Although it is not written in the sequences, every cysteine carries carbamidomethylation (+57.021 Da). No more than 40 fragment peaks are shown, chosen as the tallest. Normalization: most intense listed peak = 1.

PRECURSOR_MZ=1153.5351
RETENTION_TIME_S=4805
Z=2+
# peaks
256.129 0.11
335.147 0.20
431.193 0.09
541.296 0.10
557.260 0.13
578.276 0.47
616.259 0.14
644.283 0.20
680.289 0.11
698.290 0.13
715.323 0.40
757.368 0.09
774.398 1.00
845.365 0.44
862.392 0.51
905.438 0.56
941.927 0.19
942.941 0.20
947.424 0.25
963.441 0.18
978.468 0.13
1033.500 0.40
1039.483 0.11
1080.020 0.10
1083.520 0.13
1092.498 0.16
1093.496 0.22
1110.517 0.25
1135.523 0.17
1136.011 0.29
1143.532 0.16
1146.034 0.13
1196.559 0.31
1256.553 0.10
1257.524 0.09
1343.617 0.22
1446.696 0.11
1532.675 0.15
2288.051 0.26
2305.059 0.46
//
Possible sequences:
1) VDDNLSAFTFYQMPVTAATTN (99%)
Chemical formula: C102H152N24O35S | Monoisotopic mass: 2305.0573 Da | Source protein: Starch-binding associating with outer membrane (SAMN05444388_102377, A0A1M5J402) | Position in protein: 84-104 | Taxon: Flavobacterium johnsoniae | Peptide ends: one end was not made by the enzyme | Residues the ladder does not order: V1-L5, P14-V15, T16-N21
Fragment assignments: internal PVTAAT = 541.30, b5 = 557.26, y6 = 578.28, b6 = 644.28, b7-NH3 = 698.29, b7 = 715.32, y8-NH3 = 757.37, y8 = 774.40, b8-NH3 = 845.37, b8 = 862.39, y9 = 905.44, b9 = 963.44, y10 = 1033.50, b10-H2O = 1092.50, b10 = 1110.52, y11 = 1196.56, b11-NH3 = 1256.55, y12 = 1343.62, b13 = 1532.68

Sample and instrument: This one is from Flavobacterium johnsoniae. Proteins were cut into peptides with trypsin. Which instrument? timsTOF Pro.